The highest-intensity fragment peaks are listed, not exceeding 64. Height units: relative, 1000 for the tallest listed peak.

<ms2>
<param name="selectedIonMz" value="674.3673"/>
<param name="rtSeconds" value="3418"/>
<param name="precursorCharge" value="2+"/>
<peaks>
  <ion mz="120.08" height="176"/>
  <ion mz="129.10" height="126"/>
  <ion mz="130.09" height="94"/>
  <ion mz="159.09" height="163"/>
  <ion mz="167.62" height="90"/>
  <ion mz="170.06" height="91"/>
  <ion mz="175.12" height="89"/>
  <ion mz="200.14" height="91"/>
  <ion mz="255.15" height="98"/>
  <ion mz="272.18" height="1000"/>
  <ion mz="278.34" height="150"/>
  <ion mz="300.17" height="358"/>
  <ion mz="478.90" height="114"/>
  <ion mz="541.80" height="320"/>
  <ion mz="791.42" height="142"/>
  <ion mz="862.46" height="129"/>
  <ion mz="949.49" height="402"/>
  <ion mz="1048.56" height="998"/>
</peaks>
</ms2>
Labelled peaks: y1 +R (175.12), y7 (791.42), y8 +A (862.46), y9 +S (949.49), y10 +V (1048.56), b2 +WI (300.17), a2 (272.18), W immonium (159.09)
Sequence: WIVSASLDSTIR
Reliability: 0.90
Close rivals: n/a
PTMs: none | Calculated monoisotopic mass: 1346.7194 Da | Precursor mass error: +0.5 ppm | Explained intensity: 71% | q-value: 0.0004 | Protein match: U3 small nucleolar RNA-associated protein 21 (UTP21, Q06078) | Protein's organism: Saccharomyces cerevisiae | Stretches of unproven order: W1-I2, S6-I11

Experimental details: Sample: Saccharomyces cerevisiae. The sample: strain: BY4741; material: cells; genotype: MAK3-protein A tagged; treatment: bait Mak3p (NatC); extract: IgG affinity purification of translating ribosomes (sel-TRAP). Proteins were proteolysed with trypsin. The measurements used Q Exactive as the mass spectrometer and HCD for fragmentation.